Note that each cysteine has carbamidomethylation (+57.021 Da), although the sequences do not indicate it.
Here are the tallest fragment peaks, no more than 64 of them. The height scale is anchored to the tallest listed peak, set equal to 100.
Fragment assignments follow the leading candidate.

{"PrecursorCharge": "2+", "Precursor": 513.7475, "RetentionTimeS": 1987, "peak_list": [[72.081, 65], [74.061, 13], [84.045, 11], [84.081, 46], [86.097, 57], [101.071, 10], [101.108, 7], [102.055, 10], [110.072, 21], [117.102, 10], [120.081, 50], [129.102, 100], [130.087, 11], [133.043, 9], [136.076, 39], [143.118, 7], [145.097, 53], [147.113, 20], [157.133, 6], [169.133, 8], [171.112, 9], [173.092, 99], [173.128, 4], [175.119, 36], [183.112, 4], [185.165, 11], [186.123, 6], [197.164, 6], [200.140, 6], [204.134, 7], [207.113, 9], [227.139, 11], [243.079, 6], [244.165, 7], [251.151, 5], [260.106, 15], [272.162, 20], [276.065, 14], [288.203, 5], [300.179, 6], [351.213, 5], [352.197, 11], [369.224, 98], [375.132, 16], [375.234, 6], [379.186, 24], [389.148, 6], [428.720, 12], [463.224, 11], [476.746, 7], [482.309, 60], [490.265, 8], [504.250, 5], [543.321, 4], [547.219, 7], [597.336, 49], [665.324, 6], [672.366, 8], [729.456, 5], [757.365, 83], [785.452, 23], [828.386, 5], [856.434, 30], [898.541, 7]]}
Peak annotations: 74.06 -> a1 | 84.05 -> imm. E-H2O | 84.08 -> imm. K-NH3 | 101.11 -> imm. K | 102.06 -> imm. E | 120.08 -> imm. F | 129.10 -> y1-H2O | 130.09 -> y1-NH3 | 136.08 -> imm. Y | 147.11 -> y1 | 171.11 -> a2 | 200.14 -> y2-H2O | 463.22 -> y8 2+ | 665.32 -> y6 | 828.39 -> y7
Assignment: TPYNFEGAK
Conf.: 90%
Competing matches: none
Modified residues: none; Elemental formula: C47H67N11O15; Precursor mass error: -1.3 ppm; Explained intensity: 26%; Bond coverage: 4 of 8; Order taken from the database: N4-A8
Further peaks fit a co-eluting peptide: KILETPGLR (2+), giving 175.12 -> y1 | 288.20 -> y2 | 543.32 -> y5 | 672.37 -> y6 | 785.45 -> y7 | 898.54 -> y8

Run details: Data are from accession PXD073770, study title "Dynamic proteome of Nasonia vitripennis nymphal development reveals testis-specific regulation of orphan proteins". The origin of the sample is Nasonia vitripennis. Digest: trypsin. Tandem mass spectra were obtained on Q Exactive HF.